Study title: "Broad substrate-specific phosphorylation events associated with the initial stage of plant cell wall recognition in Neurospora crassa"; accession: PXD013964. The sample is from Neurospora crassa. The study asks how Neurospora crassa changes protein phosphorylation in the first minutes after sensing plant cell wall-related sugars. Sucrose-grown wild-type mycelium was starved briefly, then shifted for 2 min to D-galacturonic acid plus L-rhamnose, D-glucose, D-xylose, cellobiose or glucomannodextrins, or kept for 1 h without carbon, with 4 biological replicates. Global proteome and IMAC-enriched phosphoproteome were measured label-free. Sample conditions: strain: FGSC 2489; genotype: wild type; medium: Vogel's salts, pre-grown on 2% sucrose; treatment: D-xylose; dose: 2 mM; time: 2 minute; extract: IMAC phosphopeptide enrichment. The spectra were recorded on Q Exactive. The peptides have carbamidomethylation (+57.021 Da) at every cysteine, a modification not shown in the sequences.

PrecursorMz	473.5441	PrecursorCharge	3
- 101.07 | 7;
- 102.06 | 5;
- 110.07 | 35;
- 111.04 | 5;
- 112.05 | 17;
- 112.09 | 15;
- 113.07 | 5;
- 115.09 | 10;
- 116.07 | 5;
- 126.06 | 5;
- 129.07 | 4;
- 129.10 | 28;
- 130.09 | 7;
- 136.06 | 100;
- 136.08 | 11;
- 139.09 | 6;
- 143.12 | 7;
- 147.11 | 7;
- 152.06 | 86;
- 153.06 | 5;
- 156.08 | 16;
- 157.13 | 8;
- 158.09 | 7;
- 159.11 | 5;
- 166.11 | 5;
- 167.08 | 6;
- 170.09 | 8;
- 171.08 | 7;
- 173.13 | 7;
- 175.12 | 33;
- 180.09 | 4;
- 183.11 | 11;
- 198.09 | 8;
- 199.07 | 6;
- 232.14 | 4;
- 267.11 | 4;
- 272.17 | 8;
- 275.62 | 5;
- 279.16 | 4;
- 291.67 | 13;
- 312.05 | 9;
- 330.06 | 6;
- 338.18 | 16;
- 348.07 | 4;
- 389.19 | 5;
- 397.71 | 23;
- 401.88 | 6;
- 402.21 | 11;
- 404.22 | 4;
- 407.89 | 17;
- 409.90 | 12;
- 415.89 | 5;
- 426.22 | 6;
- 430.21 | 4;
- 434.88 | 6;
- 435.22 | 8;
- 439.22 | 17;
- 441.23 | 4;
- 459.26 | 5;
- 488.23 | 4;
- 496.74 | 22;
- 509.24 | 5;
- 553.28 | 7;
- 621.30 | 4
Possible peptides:
1) QSLDT[+79.9663]PDRGHGR, 99%
PTMs: phosphorylation on T5
Chemical formula: C53H88N21O23P
Calculated mass: 1417.6100 Da
Precursor mass error: +0.4 ppm
Share of listed intensity explained: 28%
Backbone bonds with an ion: 4 of 11
Residues the ladder does not order: Q1-T5, P6-D7, R8-H10
Ion assignments: a1 (101.07), Imm-H (110.07), Imm-R-NH3 (112.09), y1-NH3 (158.09), y1 (175.12), b2-H2O (198.09), b2-NH3 (199.07), y2 (232.14), y5(2+) (291.67), y7-NH3(2+) (389.19), y7(2+) (397.71), internal PDRG (426.22), y8-H3PO4(2+) (439.22), y9-H3PO4(2+) (496.74), y10-H3PO4(2+) (553.28)